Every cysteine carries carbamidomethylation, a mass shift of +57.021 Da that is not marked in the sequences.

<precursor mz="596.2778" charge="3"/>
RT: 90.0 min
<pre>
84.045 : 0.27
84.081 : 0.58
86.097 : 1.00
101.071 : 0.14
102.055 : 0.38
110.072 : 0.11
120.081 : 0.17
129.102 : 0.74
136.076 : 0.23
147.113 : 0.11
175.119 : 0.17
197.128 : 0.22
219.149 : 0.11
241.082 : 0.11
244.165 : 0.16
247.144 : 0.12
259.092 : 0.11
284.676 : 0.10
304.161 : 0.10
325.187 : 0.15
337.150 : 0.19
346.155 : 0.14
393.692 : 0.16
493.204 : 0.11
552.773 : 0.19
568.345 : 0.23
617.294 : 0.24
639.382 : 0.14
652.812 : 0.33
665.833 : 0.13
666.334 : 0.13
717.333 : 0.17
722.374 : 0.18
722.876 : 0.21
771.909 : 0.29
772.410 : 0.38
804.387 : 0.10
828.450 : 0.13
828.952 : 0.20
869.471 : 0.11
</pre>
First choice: [Gln->pyro-Glu]-QLEEAEEEATRANASR
ID confidence: probable
PTMs: cyclisation to pyroglutamate on the N-terminus
Cleavages seen: 5 of 15
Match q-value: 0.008
Measured neutral mass: 1785.812 Da
Matched peaks:
84.045: a1
86.097: imm L/I
101.071: imm Q
102.055: imm E
175.119: y1
197.128: a2
552.773: y10 2+
617.294: y11 2+
652.812: y12 2+
717.333: y13 2+
828.450: y8-H2O

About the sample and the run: Source organism: Homo sapiens. Liver homogenised in RIPA buffer; soluble supernatant and insoluble pellet (re-extracted in RIPA) fractions; eFASP trypsin digestion; LC-MS/MS on Q Exactive Plus; MaxQuant label-free quantification. Conditions of this sample: material: liver tissue; extract: insoluble fraction (RIPA pellet re-extraction). Protease: trypsin. Mass spectrometer Q Exactive Plus, fragmentation HCD.